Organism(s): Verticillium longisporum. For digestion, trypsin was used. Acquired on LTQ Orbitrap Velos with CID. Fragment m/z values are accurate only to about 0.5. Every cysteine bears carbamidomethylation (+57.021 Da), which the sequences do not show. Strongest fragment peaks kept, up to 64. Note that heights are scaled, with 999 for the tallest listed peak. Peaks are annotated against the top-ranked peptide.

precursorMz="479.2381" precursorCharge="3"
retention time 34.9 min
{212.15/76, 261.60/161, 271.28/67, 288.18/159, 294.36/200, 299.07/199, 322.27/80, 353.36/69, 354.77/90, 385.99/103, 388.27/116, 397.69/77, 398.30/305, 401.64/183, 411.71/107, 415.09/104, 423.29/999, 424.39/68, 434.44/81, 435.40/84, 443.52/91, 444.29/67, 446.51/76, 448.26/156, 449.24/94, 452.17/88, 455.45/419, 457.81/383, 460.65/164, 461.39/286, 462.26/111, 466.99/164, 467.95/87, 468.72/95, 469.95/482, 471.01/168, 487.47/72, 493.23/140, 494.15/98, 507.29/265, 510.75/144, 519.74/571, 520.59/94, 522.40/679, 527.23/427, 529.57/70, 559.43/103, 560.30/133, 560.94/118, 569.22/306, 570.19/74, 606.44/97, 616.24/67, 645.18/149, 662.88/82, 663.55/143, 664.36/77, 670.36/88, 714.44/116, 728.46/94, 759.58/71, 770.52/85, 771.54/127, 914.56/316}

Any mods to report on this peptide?
Yes. Reportable: oxidation on M13.

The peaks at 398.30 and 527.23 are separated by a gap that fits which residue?
They sit 128.93 apart, and that matches glutamate (E) (residue mass 129.04).

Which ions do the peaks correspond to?
212.15 y3++, 271.28 a4, 322.27 y2, 354.77 y5++, 398.30 b5, 411.71 y7++, 423.29 y3, 424.39 y3 M+1, 446.51 y8-H2O++, 455.45 y8++, 457.81 b10++, 507.29 b11++, 519.74 y9++, 522.40 y4, 527.23 b6, 569.22 y10++, 728.46 b9, 914.56 b10

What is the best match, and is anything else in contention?
- AGGIVESGGWVTM(+15.99)R: 99%

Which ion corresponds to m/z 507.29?
mz=507.29; ion=b11++; description=the first 11 residues (AGGIVESGGWV), charge 2+

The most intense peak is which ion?
m/z: 423.29 | Ion: y3 | Description: the last 3 residues (TMR), charge 1+

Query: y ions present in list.
y2, y3, y4, y5, y7, y8, y9 and y10.